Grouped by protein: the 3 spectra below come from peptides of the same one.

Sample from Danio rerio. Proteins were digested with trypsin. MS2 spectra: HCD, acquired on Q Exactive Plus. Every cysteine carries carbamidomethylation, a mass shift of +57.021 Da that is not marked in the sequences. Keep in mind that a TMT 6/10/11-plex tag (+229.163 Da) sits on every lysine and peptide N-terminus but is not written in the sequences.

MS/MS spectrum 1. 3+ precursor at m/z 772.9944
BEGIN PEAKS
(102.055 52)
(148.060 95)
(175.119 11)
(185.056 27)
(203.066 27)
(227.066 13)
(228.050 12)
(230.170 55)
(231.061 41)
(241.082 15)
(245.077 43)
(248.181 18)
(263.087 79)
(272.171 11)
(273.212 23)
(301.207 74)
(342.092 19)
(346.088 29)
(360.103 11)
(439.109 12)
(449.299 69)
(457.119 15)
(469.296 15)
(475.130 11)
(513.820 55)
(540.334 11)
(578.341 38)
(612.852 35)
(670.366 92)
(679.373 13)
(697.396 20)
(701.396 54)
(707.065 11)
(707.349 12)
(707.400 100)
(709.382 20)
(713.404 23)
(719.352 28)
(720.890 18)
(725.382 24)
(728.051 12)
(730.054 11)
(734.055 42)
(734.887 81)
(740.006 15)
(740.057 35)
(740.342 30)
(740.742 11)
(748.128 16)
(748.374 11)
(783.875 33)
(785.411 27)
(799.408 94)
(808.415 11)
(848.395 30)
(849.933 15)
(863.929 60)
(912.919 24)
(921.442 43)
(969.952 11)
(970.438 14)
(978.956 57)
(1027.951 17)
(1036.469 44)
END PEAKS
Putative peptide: APAAKEES[+79.9663]DEEEDDDE, 99%
Interpreted peaks: immonium E 102.055; y1 148.060; internal DD-CO 203.066; cleaved tag 230.170; internal DD 231.061; y2-H2O 245.077; y2 263.087; a1 273.212; b1 301.207; internal DDD 346.088; y3-H2O 360.103; b5²⁺ 449.299; b3 469.296; y4-H2O 475.130; b6²⁺ 513.820; b4 540.334; b7²⁺ 578.341; b8-H3PO4²⁺ 612.852; b9-H3PO4²⁺ 670.366; b9²⁺ 719.352; b10-H3PO4²⁺ 734.887; b10²⁺ 783.875; b11-H3PO4²⁺ 799.408; b11²⁺ 848.395; b12-H3PO4²⁺ 863.929; b12²⁺ 912.919; b13-H3PO4²⁺ 921.442; b13²⁺ 970.438; b14-H3PO4²⁺ 978.956; b14²⁺ 1027.951; b15-H3PO4²⁺ 1036.469

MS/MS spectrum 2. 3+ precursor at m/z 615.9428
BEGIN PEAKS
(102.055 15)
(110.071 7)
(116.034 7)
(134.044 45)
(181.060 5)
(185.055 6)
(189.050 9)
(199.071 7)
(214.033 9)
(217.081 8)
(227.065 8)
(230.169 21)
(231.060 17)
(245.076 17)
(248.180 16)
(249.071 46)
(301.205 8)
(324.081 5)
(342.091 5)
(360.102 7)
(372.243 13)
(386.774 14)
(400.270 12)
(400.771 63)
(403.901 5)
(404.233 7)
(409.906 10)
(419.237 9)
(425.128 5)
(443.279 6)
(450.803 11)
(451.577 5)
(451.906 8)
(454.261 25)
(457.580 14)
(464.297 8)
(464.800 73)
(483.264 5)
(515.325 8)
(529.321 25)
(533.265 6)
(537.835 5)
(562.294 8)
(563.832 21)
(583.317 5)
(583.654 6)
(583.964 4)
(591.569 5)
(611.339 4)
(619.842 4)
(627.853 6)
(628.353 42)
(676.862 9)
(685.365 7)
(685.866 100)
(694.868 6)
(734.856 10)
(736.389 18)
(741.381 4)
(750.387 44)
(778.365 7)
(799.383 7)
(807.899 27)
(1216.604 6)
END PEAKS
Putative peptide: AAAKQES[+79.9663]EDEDD, 99%
Interpreted peaks: immonium E 102.055; y1-H2O 116.034; y1 134.044; internal ED-CO 217.081; internal ED-H2O 227.065; cleaved tag 230.169; y2-H2O 231.060; internal ED 245.076; y2 249.071; b1 301.205; y3-H2O 360.102; b2 372.243; b4²⁺ 400.771; b3 443.279; b5²⁺ 464.800; b6²⁺ 529.321; b7-H3PO4²⁺ 563.832; b8-H3PO4²⁺ 628.353; b9-H3PO4²⁺ 685.866; b9²⁺ 734.856; b10-H3PO4²⁺ 750.387; b10²⁺ 799.383; b11-H3PO4²⁺ 807.899

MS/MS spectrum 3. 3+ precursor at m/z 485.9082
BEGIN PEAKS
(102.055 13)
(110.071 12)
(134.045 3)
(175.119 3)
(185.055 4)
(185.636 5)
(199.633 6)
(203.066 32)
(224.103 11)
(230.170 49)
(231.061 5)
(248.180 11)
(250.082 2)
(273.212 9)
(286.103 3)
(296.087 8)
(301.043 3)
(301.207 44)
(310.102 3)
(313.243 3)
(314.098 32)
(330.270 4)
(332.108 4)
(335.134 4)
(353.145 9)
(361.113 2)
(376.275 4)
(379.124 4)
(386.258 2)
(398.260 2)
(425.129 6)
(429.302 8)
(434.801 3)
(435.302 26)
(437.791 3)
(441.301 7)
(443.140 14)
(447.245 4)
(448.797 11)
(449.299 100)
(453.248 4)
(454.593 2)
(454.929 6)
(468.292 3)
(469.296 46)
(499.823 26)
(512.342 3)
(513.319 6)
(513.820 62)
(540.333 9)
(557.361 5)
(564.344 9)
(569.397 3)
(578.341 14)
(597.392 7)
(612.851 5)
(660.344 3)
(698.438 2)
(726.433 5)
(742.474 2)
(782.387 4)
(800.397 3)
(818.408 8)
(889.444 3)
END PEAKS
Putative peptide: APAAKEES[+79.9663]D, 99%
Interpreted peaks: immonium E 102.055; y1 134.045; y2-H3PO4 203.066; cleaved tag 230.170; a1 273.212; y2 301.043; b1 301.207; y3-H3PO4 332.108; b2 398.260; internal AK 429.302; a3 441.301; b5²⁺ 449.299; parent-H3PO4³⁺ 453.248; b3 469.296; a4 512.342; b6²⁺ 513.820; b4 540.333; b7²⁺ 578.341; internal PAAK 597.392; b8-H3PO4²⁺ 612.851; internal PAAKE 726.433; y5-H3PO4 818.408; y6-H3PO4 889.444

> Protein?
Nucleolin (ncl, F1R6L6).

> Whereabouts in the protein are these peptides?
AAAKQESEDEDD (64-75), APAAKEESD (193-201), APAAKEESDEEEDDDE (193-208).

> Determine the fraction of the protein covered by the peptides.
Covered: 28 of 705 residues = 4%.